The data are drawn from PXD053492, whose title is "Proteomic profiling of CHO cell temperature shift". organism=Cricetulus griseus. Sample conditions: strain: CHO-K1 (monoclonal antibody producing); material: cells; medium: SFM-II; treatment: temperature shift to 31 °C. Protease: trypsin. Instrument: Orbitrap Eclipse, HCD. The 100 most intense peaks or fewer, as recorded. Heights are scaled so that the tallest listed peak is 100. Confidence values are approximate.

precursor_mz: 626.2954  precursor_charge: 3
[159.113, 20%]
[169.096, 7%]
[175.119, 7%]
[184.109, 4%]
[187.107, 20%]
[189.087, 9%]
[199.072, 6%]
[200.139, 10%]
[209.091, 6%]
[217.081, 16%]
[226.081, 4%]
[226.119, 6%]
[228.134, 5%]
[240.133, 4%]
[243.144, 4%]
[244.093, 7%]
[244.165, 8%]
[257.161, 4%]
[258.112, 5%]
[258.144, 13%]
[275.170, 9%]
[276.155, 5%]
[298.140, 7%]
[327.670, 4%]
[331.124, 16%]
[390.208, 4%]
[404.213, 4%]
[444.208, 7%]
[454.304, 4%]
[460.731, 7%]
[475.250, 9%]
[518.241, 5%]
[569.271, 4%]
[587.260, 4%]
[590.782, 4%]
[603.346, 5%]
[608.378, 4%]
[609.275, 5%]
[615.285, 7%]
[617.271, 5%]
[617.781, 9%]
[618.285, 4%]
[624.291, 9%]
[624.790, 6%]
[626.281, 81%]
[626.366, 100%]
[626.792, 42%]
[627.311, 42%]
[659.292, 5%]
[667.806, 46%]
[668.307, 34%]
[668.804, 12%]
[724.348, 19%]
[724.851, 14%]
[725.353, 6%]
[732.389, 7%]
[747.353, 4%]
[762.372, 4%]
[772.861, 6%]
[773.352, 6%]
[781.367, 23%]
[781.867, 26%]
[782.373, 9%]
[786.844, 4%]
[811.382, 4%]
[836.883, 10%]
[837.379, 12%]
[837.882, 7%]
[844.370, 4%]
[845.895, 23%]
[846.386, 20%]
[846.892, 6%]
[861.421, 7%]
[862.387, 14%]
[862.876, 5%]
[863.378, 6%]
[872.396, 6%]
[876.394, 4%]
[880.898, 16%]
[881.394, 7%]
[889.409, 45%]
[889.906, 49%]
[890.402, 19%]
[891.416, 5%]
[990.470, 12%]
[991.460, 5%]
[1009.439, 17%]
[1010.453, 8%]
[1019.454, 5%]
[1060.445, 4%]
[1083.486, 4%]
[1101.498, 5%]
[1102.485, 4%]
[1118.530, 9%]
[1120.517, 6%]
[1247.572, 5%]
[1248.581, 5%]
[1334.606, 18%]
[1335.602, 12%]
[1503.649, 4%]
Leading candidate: VSENLSEQEEEKAEQK (confidence 0.99)
Formula: C76H125N21O34; Calculated monoisotopic mass: 1875.8698 Da; Cleavages seen: 14 of 15; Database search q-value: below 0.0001; Precursor neutral mass: 1875.864 Da; Order not fixed by the main ion series: Q15-K16
Peaks accounted for: 159.11: a_2+, 169.10: b_2-H2O+, 187.11: b_2+, 189.09: int. SE-CO, 199.07: int. SE-H2O, 200.14: int. KA, 217.08: int. SE, 226.08: int. EN-H2O, 228.13: int. NL, 244.09: int. EN, 257.16: y_2-H2O+, 258.14: y_2-NH3+, 275.17: y_2+, 298.14: b_3-H2O+, 331.12: int. SEN, 404.21: y_3+, 444.21: int. SENL, 475.25: y_4+, 603.35: y_5+, 615.29: y_10-H2O++, 624.29: y_10++, 624.79: y_10++ iso1, 659.29: y_11-NH3++, 667.81: y_11++, 668.31: y_11++ iso1, 668.80: y_11++ iso2, 724.35: y_12++, 724.85: y_12++ iso1, 725.35: y_12++ iso2, 732.39: y_6+, 772.86: y_13-NH3++, 781.37: y_13++, 781.87: y_13++ iso1, 782.37: y_13++ iso2, 836.88: y_14-H2O++, 837.38: y_14-NH3++, 837.88: y_14-NH3++ iso1, 845.90: y_14++, 861.42: y_7+, 880.90: y_15-NH3++, 881.39: y_15-NH3++ iso1, 889.41: y_15++, 889.91: y_15++ iso1, 890.40: y_15++ iso2, 990.47: y_8+, 1101.50: y_9-NH3+, 1118.53: y_9+, 1247.57: y_10+, 1248.58: y_10+ iso1, 1334.61: y_11+, 1335.60: y_11+ iso1